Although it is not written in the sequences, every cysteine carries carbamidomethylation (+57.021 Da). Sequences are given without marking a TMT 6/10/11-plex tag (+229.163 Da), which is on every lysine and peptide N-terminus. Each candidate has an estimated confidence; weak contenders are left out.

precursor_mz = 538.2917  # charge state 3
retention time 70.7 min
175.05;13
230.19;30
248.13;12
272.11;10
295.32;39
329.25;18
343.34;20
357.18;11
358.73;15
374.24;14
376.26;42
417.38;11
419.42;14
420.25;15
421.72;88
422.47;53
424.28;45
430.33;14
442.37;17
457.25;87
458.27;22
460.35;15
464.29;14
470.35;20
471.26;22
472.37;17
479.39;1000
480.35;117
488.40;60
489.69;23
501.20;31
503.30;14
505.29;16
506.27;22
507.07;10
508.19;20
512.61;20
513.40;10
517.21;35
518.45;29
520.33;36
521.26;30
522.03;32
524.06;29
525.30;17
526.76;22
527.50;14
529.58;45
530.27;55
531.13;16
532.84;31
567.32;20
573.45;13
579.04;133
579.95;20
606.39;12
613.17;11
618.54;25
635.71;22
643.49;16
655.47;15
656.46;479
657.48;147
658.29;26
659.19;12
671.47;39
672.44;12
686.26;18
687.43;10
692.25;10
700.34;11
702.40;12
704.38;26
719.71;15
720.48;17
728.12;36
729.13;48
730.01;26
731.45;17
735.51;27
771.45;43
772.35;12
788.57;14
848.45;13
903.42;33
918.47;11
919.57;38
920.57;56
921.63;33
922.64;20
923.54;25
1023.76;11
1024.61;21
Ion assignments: y8 2+ at 479.39, b4 at 656.46, b4 iso1 at 657.48, b8 2+ at 579.04, y7 2+ at 421.72, y4 at 457.25, b2-H2O at 424.28, b5 at 771.45, b10 2+ at 671.47, y4 iso1 at 458.27, b5 iso1 at 772.35
Best match: VLVDDRNDNAPR
Match probability: 99%
Molecular formula: C64[13C]4H114N21[15N]O23
Theoretical neutral mass: 1611.8532 Da
Explained intensity: 52%
Bond coverage: 4 of 11
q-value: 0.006
Source protein: Protocadherin gamma-B4 (PCDHGB4, Q9UN71)
Position in protein: 548-559
Species: Homo sapiens
Neutral mass: 1611.853 Da
Stretches of unproven order: V1-D4, R6-D8, N9-A10, P11-R12

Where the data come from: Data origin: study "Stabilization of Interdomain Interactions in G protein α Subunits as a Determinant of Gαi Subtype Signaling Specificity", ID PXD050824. The sample was prepared from Homo sapiens. Protease used: trypsin. Instrument and fragmentation method: Orbitrap Fusion, CID. Fragment m/z values are accurate only to about 0.5.